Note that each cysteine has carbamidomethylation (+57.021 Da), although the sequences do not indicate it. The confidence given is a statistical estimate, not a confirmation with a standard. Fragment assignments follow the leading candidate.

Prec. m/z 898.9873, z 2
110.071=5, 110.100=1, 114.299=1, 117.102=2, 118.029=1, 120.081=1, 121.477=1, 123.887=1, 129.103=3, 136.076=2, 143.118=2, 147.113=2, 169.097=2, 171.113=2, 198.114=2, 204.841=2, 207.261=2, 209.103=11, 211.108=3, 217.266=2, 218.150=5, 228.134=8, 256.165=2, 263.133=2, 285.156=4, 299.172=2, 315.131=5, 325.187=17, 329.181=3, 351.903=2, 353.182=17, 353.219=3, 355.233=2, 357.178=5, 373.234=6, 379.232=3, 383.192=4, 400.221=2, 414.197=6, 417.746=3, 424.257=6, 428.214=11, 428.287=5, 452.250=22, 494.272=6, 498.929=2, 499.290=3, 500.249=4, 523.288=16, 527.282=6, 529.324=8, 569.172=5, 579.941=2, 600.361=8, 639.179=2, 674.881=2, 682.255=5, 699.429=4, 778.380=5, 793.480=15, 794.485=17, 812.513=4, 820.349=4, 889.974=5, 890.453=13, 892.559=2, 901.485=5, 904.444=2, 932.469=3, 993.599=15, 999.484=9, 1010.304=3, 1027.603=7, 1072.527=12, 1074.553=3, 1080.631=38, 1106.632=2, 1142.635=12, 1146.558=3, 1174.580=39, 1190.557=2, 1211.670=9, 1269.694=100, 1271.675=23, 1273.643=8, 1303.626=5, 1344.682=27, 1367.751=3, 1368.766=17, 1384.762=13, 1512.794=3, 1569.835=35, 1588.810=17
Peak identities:
373.234: y3 +AFK[Label:13C(6)15N(2)]
529.324: y5 +GV
600.361: y6 +A
699.429: y7 +V
812.513: y8 +L
1027.603: y10 +SQ
1142.635: y11 +D
1271.675: y12 +E
1384.762: y13 +L
1569.835: y16 +GGA
228.134: b2 +VQ
285.156: b3 +G
211.108: b2-17
889.974: precursor-18^2
120.081: imm(F)
Assignment: VQGGALEDSQLVAGVAFK[Label:13C(6)15N(2)] - very high, 99%
Modifications: a heavy SILAC label on K18
Calculated monoisotopic mass: 1795.9560 Da
Share of listed intensity explained: 19%
Residues whose order the peaks leave open: V1-Q2, G4-A5, S9-Q10, G14-V15, A16-K18

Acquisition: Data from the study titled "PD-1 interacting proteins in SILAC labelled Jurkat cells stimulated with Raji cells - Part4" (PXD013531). The sample material stems from Homo sapiens. Recorded for this sample: strain: Jurkat T cells with heavy-labelled Raji B cells; material: PD-1-OST affinity-purified complexes from cell lysate; extract: Strep-Tactin affinity purification. Proteins were proteolysed with trypsin. MS instrument: Orbitrap Fusion Lumos. Fragment peaks have been charge-reduced to 1+ wherever their charge could be determined.